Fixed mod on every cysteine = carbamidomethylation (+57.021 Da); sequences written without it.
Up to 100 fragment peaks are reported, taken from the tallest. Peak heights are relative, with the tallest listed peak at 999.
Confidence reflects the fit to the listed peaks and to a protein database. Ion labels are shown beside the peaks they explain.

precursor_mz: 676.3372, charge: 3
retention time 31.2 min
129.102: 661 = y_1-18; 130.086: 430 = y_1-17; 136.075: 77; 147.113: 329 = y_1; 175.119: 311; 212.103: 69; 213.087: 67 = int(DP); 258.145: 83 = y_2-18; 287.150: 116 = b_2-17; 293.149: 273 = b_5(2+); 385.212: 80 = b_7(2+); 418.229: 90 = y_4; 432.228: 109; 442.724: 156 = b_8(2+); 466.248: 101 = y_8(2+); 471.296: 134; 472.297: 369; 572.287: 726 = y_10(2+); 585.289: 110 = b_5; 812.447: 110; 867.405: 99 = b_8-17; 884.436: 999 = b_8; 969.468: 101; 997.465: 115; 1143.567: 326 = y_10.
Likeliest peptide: FRGHSLADPDELRDAAEK
Reliability: probable
Next best: none
Modified residues: none
Elemental formula: C86H135N27O30
Explained intensity: 77%
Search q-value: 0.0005
Observed mass: 2025.990 Da
Stretches of unproven order: F1-S5, L6-A7, P9-D10, E11-D14, A15-E17

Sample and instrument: organism=Arabidopsis thaliana. Sample details: material: seedlings; time: 10 days growth; medium: liquid half-strength Murashige and Skoog with 1% sucrose; extract: microsomal fraction, anti-GFP immunoprecipitation. enzyme=trypsin. These are HCD spectra acquired on Q Exactive HF.